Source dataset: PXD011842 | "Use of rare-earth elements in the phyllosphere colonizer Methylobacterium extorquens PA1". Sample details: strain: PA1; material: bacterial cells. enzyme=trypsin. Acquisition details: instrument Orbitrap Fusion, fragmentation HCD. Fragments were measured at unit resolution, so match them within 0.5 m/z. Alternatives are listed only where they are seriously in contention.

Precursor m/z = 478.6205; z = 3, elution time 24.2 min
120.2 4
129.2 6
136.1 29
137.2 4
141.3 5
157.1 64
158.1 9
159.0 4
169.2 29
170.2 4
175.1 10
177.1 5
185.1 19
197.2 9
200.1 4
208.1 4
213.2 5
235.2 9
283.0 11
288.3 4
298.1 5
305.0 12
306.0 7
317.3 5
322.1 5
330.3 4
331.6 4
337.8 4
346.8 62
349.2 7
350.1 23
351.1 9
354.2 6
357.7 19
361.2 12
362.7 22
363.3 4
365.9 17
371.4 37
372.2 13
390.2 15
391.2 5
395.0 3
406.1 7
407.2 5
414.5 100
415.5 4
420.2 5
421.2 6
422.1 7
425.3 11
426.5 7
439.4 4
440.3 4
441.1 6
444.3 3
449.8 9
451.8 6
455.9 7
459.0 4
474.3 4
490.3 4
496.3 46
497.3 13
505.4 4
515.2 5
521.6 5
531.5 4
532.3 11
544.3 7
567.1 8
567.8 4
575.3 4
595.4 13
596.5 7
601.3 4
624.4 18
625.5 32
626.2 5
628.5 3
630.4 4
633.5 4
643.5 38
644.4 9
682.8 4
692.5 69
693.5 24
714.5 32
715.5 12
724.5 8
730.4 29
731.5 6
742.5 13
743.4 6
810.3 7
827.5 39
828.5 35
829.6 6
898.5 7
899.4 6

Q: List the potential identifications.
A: GFRPGKVPVAHLR
Match probability: 99%

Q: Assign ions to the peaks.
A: 692.5 (y6), 157.1 (y1-H2O), 346.8 (y6^2+), 496.3 (y4), 643.5 (b6), 625.5 (b6-H2O), 693.5 (y6 M+1), 595.4 (y5), 742.5 (b7), 361.2 (b3), 425.3 (y3), 175.1 (y1), 644.4 (b6 M+1), 724.5 (b7-H2O), 743.4 (b7 M+1), 177.1 (a2), 505.4 (b10^2+), 120.2 (imm. F), 288.3 (y2), 630.4 (b12^2+)